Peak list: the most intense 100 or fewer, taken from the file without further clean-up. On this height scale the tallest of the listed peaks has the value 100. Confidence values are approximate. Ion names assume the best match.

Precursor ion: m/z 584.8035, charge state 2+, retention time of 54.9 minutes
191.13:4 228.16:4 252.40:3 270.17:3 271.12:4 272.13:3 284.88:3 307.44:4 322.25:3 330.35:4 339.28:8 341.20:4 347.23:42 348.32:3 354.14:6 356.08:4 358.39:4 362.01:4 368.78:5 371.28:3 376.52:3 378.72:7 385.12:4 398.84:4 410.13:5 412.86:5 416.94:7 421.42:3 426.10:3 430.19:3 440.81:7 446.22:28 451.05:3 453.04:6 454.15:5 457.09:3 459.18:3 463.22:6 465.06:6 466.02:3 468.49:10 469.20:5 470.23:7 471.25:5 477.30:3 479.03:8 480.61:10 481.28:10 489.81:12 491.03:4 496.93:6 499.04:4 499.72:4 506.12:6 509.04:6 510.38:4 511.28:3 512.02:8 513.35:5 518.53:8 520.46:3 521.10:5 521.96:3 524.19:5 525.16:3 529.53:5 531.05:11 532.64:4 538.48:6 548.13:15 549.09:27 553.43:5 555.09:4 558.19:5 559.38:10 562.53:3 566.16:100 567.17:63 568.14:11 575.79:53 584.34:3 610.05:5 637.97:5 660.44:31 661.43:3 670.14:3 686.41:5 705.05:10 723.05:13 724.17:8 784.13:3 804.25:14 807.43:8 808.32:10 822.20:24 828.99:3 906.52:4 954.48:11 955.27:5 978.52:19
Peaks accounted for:
y2 191.13
y3 347.23
y4 446.22
y5 559.38
y6 660.44
y7 807.43
y8 954.48
b7 822.20
b8 978.52
b8(2+) 489.81
a4 481.28
precursor-18(2+) 575.79
y6 13C 661.43
Candidate: VDFFTLVRGD (0.99)
Mods: none
Elemental formula: C54H81N13O16
Theoretical neutral mass: 1167.5924 Da
Precursor error: +0.0 ppm
Matched intensity: 29%
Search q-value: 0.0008
Measured neutral mass: 1167.592 Da

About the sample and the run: Digest: trypsin. Acquired on LTQ Orbitrap XL with CID. Fragments were measured at unit resolution, so match them within 0.5 m/z.